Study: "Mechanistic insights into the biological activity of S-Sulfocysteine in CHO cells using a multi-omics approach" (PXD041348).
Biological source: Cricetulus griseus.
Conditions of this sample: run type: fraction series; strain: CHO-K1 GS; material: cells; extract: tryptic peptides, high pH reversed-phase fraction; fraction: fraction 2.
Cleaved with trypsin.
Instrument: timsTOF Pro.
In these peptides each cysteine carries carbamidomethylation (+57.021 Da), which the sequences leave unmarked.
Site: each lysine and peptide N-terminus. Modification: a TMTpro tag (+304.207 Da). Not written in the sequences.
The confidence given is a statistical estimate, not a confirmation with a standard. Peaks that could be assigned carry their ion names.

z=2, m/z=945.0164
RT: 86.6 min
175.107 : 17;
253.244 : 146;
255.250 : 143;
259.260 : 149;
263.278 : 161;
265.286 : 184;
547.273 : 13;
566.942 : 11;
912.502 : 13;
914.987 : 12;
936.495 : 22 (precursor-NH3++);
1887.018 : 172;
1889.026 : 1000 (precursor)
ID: VTDQESFNNVK (0.60)
Precursor neutral mass: 1888.018 Da